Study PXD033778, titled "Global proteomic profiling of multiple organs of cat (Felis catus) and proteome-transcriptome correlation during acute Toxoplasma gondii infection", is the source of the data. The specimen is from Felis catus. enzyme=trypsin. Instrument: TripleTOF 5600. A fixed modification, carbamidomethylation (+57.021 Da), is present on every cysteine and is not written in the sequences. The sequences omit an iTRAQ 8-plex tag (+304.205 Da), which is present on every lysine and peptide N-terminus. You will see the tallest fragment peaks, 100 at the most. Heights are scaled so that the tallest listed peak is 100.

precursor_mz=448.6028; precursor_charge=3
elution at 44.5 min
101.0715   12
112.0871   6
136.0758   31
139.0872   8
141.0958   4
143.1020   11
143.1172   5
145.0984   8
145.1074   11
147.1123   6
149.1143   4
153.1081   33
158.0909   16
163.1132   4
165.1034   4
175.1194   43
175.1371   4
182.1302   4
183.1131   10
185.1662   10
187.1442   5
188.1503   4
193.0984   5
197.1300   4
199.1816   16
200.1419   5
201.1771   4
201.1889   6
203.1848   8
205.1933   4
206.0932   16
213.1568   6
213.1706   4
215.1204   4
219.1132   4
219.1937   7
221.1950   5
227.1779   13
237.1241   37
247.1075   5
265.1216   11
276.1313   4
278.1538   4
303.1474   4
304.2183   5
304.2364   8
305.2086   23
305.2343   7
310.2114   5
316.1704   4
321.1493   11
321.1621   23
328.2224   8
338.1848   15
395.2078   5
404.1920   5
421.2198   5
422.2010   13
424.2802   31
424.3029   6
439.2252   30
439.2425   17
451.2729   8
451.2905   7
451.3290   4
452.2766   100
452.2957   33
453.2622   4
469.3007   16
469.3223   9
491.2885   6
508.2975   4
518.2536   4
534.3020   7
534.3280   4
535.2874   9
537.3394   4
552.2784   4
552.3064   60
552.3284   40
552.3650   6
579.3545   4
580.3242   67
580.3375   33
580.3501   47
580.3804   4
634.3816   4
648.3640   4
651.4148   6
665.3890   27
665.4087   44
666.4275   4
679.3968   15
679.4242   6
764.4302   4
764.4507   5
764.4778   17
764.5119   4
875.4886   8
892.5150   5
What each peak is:
m/z 452.28: b1
m/z 552.31: y4
m/z 175.12: y1
m/z 552.33: a2
m/z 580.34: b2
m/z 424.28: a1
m/z 136.08: Imm-Y
m/z 439.23: y3
m/z 665.39: y5
m/z 321.16: y2-NH3
m/z 305.21: tag ion
m/z 764.48: y6
m/z 158.09: y1-NH3
m/z 338.18: y2
m/z 679.40: b3
m/z 422.20: y3-NH3
m/z 535.29: y4-NH3
m/z 328.22: internal-LLT
m/z 875.49: y7-NH3
m/z 534.30: y4-H2O
m/z 651.41: a3
m/z 112.09: Imm-R-NH3
m/z 421.22: y3-H2O
m/z 892.52: y7
m/z 310.21: internal-LLT-H2O
m/z 648.36: y5-NH3
Possible peptides:
* FQVLLTYR	99%
Modifications: only the fixed ones | From protein: Peptidase M1 leukotriene A4 hydrolase/aminopeptidase C-terminal domain-containing protein (RNPEP, A0ABI7YND1) | Protein positions: 136-143 | Observed mass: 1342.787 Da | Stretches of unproven order: none